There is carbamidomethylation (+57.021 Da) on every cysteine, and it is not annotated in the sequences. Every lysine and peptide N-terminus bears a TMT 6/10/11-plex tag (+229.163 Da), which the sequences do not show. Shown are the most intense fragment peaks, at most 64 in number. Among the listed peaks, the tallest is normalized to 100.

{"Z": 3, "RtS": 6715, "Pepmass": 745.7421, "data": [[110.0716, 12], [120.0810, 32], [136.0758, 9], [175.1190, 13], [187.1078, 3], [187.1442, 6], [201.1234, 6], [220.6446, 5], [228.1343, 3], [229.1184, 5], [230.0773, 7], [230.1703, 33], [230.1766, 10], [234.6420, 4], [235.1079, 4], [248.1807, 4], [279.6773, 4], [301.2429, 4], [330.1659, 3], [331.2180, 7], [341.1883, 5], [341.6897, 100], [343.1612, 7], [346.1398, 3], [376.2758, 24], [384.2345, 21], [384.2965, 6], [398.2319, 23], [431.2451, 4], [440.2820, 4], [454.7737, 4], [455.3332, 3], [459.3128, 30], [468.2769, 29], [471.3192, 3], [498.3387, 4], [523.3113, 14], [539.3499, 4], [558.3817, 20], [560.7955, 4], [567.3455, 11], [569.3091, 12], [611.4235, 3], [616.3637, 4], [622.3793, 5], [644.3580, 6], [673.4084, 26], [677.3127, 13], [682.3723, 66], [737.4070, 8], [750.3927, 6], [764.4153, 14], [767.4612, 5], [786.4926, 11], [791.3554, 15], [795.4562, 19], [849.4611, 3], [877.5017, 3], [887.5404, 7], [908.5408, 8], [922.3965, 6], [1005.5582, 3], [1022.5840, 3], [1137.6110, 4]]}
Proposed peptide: THVDILNDFTLDVM[Oxidation]K
Match probability: 99%
Molecular formula: C94[13C]8H165N21[15N]2O30S | Precursor error: +1.0 ppm | Precursor neutral mass: 2234.204 Da | Stretches of unproven order: F9-L11
Marked peaks:
m/z 110.0716: immonium H
m/z 120.0810: immonium F
m/z 201.1234: int(DI-28)
m/z 228.1343: int(LN)
m/z 229.1184: int(DI)
m/z 230.0773: int(ND)
m/z 230.1703: tag ion
m/z 234.6420: b2^2
m/z 330.1659: int(TLD)
m/z 331.2180: b1
m/z 341.6897: b4^2
m/z 343.1612: int(LND)
m/z 376.2758: y1
m/z 398.2319: b5^2
m/z 440.2820: a2
m/z 454.7737: b6^2
m/z 459.3128: y2-64
m/z 468.2769: b2
m/z 523.3113: y2
m/z 539.3499: a3
m/z 558.3817: y3-64
m/z 560.7955: b8-17^2
m/z 567.3455: b3
m/z 569.3091: b8^2
m/z 622.3793: y3
m/z 673.4084: y4-64
m/z 682.3723: b4
m/z 737.4070: y4
m/z 767.4612: a5
m/z 786.4926: y5-64
m/z 795.4562: b5
m/z 887.5404: y6-64
m/z 908.5408: b6
m/z 1005.5582: b7-17
m/z 1022.5840: b7
m/z 1137.6110: b8

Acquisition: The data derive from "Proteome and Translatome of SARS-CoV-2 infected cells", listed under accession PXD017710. organism=Homo sapiens. Recorded for this sample: run type: fraction series; material: cells; fraction: 5. Proteins were subjected to digestion with trypsin. Mass spectrometer Q Exactive HF, fragmentation HCD.